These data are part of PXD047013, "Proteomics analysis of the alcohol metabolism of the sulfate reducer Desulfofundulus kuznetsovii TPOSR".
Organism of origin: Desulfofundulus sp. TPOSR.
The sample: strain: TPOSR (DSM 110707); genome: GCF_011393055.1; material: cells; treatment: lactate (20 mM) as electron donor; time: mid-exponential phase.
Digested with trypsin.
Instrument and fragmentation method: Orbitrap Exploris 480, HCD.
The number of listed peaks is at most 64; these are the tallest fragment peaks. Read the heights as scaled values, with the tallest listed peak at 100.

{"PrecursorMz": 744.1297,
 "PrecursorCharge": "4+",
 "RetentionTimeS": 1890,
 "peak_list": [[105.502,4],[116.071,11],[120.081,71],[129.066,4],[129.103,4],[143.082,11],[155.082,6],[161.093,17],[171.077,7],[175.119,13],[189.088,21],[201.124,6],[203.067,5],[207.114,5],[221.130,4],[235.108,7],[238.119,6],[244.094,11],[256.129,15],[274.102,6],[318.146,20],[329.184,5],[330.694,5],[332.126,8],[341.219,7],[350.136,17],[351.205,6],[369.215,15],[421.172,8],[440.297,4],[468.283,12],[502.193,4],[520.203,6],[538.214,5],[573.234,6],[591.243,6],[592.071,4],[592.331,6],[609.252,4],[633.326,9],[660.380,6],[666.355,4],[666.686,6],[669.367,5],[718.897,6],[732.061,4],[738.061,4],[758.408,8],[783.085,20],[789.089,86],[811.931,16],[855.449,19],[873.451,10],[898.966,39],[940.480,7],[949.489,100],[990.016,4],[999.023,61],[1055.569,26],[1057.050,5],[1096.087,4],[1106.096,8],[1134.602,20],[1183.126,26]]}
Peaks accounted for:
175.119 → y1
660.380 → y5
330.694 → y5++
669.367 → y11++
718.897 → y12++
811.931 → y14++
855.449 → y15++
898.966 → y16++
949.489 → y17++
633.326 → y17+++
999.023 → y18++
666.355 → y18+++
1055.569 → y19++
1106.096 → y20++
1134.602 → y21++
1183.126 → y22++
789.089 → y22+++
189.088 → b2
538.214 → b5
609.252 → b6
940.480 → y17-H2O++
990.016 → y18-H2O++
171.077 → b2-H2O
318.146 → b3-H2O
520.203 → b5-H2O
591.243 → b6-H2O
161.093 → a2
155.082 → int PG
201.124 → int VT
203.067 → int SD
207.114 → int FS-CO
235.108 → int FS
238.119 → int PGT-H2O
256.129 → int PGT
274.102 → int SDA
332.126 → int FSD-H2O
350.136 → int FSD
369.215 → int PGTL
421.172 → int FSDA
468.283 → int PGTLV
120.081 → imm(F)
666.686 → y18+++ M+1
Assignment: STFSDAPGTLVTSSGEVYKGTIDITRDR [high, 99%]
Modified residues: none
Chemical formula: C127H205N35O47
Calculated mass: 2972.4727 Da
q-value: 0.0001
Protein: Aspartokinase (SAMN02745219_00325, A0A1M6B6H7)
Residues: 235-262
Neutral mass: 2972.490 Da
Order taken from the database: S1-T2, F3-D5, G15-E16, Y18-D23, I24-D27